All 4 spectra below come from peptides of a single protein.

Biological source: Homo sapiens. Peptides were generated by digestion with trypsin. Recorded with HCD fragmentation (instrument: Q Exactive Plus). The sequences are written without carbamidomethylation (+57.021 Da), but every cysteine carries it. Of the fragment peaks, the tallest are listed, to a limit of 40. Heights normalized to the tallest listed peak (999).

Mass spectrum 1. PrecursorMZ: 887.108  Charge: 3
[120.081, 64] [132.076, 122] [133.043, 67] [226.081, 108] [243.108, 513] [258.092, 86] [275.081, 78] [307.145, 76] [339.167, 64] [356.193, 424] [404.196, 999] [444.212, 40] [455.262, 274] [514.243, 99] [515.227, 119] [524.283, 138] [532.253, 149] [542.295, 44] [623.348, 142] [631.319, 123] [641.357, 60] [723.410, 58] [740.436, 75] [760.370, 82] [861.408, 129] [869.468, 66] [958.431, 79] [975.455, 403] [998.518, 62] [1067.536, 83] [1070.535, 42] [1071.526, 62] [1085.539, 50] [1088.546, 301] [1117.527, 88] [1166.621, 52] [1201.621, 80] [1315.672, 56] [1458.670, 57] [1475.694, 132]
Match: NQLVSVVEESVCNLLNTEVQPCK (0.99)
Labelled peaks: 133.043 [immonium C(cam)] | 226.081 [b2-NH3] | 243.108 [b2] | 258.092 [internal PC] | 275.081 [internal CN] | 307.145 [y2] | 339.167 [b3-NH3] | 356.193 [b3] | 404.196 [y3] | 455.262 [b4] | 514.243 [y4-H2O] | 515.227 [y4-NH3] | 524.283 [b5-H2O] | 532.253 [y4] | 542.295 [b5] | 623.348 [b6-H2O] | 631.319 [y5] | 641.357 [b6] | 723.410 [b7-NH3] | 740.436 [b7] | 760.370 [y6] | 861.408 [y7] | 869.468 [b8] | 958.431 [y8-NH3] | 975.455 [y8] | 998.518 [b9] | 1067.536 [b10-H2O] | 1070.535 [y9-H2O] | 1071.526 [y9-NH3] | 1085.539 [b10] | 1088.546 [y9] | 1166.621 [b11-H2O] | 1201.621 [y10] | 1315.672 [y11] | 1458.670 [b13] | 1475.694 [y12]

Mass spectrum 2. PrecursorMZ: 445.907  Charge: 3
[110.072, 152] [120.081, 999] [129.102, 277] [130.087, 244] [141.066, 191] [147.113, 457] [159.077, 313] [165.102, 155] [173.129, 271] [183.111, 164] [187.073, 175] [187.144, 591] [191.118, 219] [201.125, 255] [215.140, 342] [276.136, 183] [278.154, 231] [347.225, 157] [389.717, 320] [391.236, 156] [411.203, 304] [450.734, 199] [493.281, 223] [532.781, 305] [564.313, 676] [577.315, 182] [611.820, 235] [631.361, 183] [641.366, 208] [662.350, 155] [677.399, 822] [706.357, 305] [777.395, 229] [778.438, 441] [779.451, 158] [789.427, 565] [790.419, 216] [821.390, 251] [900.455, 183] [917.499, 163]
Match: ISAFQSAFHSIK (0.99)
Labelled peaks: 110.072 [immonium H] | 120.081 [immonium F] | 129.102 [y1-H2O] | 130.087 [y1-NH3] | 147.113 [y1] | 173.129 [a2] | 183.111 [b2-H2O] | 201.125 [b2] | 347.225 [y3] | 450.734 [y8-NH3(2+)] | 532.781 [y9(2+)] | 611.820 [y11(2+)] | 631.361 [y5] | 789.427 [y7] | 900.455 [y8-NH3] | 917.499 [y8]

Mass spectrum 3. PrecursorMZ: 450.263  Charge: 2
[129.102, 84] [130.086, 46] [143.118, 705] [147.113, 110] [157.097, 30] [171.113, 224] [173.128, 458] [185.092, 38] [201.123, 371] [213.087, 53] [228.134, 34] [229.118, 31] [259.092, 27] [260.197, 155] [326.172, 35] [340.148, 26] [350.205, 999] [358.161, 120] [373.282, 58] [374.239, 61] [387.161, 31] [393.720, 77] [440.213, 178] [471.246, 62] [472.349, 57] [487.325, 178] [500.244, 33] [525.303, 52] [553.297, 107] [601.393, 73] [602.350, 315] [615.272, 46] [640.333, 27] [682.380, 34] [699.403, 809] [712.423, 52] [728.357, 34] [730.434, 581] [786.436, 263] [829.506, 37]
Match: ISPDLNIK (0.99)
Labelled peaks: 129.102 [y1-H2O] | 130.086 [y1-NH3] | 147.113 [y1] | 157.097 [internal SP-CO] | 173.128 [a2] | 185.092 [internal SP] | 201.123 [b2] | 213.087 [internal PD] | 228.134 [internal LN] | 229.118 [internal DL] | 260.197 [y2] | 326.172 [internal PDL] | 350.205 [y6(2+)] | 374.239 [y3] | 393.720 [y7(2+)] | 440.213 [internal PDLN] | 487.325 [y4] | 553.297 [internal PDLNI] | 602.350 [y5] | 640.333 [b6] | 682.380 [y6-NH3] | 699.403 [y6] | 786.436 [y7]

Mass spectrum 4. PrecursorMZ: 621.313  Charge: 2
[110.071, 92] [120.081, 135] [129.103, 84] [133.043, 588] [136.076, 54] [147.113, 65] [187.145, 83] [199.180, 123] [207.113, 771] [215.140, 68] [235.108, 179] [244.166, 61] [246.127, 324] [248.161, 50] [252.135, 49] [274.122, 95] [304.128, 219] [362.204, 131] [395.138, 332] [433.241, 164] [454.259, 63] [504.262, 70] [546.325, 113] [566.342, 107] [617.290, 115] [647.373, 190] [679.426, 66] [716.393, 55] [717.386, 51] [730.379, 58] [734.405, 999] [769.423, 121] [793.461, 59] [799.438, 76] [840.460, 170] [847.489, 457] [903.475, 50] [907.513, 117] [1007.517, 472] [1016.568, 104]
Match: SFCISTLANTK (0.99)
Labelled peaks: 120.081 [immonium F] | 129.103 [y1-H2O] | 133.043 [immonium C(cam)] | 147.113 [y1] | 187.145 [internal TL-CO] | 207.113 [a2] | 215.140 [internal TL] | 235.108 [b2] | 246.127 [internal CI-CO] | 248.161 [y2] | 274.122 [internal CI] | 362.204 [y3] | 395.138 [b3] | 433.241 [y4] | 504.262 [y9(2+)] | 546.325 [y5] | 647.373 [y6] | 716.393 [y7-H2O] | 734.405 [y7] | 847.489 [y8] | 1007.517 [y9]

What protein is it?
Cell division cycle-associated protein 2 (CDCA2, Q69YH5).

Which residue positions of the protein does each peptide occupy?
ISAFQSAFHSIK (145-156), NQLVSVVEESVCNLLNTEVQPCK (511-533), ISPDLNIK (755-762), SFCISTLANTK (977-987).

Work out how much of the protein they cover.
5% of the sequence (54 out of 1023 residues).